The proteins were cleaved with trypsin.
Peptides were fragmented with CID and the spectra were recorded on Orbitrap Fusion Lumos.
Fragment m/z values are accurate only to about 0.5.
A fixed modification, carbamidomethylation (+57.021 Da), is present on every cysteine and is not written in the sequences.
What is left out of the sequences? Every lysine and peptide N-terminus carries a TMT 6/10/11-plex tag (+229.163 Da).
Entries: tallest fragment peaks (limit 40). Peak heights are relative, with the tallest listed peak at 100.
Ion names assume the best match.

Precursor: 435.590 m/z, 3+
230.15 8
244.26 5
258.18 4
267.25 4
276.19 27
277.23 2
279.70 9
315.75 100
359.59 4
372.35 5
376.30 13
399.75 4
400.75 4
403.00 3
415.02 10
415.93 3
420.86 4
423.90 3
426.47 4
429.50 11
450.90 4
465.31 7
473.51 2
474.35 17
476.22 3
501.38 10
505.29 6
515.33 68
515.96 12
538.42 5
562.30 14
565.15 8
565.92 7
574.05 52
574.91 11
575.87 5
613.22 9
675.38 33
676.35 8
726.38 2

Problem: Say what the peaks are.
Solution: 376.30 = y1 | 505.29 = y2 | 562.30 = y3 | 675.38 = y4 | 515.33 = b2 | 258.18 = b2^2 | 315.75 = b3^2 | 372.35 = b4^2 | 465.31 = b6^2 | 613.22 = b3-17 | 726.38 = b4-17 | 676.35 = y4 M+1

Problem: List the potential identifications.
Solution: REDLGEK
Posterior probability: 0.99